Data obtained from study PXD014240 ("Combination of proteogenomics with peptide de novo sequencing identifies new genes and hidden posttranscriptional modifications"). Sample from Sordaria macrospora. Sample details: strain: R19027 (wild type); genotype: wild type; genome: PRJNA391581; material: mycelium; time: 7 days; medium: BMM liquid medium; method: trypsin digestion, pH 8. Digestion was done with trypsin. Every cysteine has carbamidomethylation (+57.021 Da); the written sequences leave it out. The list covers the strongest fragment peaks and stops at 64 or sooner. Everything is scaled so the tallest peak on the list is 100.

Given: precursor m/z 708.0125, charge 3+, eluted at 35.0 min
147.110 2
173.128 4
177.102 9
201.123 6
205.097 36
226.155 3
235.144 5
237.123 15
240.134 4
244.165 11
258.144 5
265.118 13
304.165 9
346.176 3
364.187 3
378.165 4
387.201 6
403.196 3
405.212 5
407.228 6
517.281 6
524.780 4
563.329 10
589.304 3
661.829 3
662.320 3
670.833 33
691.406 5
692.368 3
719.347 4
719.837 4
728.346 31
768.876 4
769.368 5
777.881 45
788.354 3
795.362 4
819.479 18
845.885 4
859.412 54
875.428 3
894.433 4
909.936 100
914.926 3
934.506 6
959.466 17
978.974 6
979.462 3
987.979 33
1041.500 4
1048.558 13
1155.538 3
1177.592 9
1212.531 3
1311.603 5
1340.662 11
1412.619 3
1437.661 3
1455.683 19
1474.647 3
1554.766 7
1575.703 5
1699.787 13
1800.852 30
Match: FGVTYVDYENDQKRYPK, probability 0.99
PTMs: none | Formula: C97H140N24O30 | Calculated mass: 2121.0167 Da | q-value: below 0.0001 | Protein match: beta-glucosidase (SMACR_02293, A0A8S8ZHS7) | Location: 443-459 | Species: Sordaria macrospora
Peak assignments: 147.110 (y1+) | 173.128 (internal VT-CO) | 177.102 (a2+) | 201.123 (internal VT) | 205.097 (b2+) | 226.155 (y2-H2O+) | 237.123 (internal TY-CO) | 240.134 (internal GVT-H2O) | 244.165 (y2+) | 258.144 (internal GVT) | 265.118 (internal TY) | 304.165 (b3+) | 346.176 (internal VTY-H2O) | 364.187 (internal VTY) | 378.165 (internal YVD) | 387.201 (b4-H2O+) | 405.212 (b4+) | 407.228 (y3+) | 524.780 (y8++) | 563.329 (y4+) | 589.304 (y9++) | 661.829 (y10-H2O++) | 662.320 (y10-NH3++) | 670.833 (y10++) | 719.347 (y11-H2O++) | 719.837 (y11-NH3++) | 728.346 (y11++) | 768.876 (y12-H2O++) | 769.368 (y12-NH3++) | 777.881 (y12++) | 819.479 (y6+) | 859.412 (y13++) | 909.936 (y14++) | 934.506 (y7+) | 959.466 (y15++) | 978.974 (y16-H2O++) | 979.462 (b16-H2O++) | 987.979 (y16++) | 1048.558 (y8+) | 1177.592 (y9+) | 1340.662 (y10+) | 1455.683 (y11+) | 1554.766 (y12+) | 1800.852 (y14-H2O+)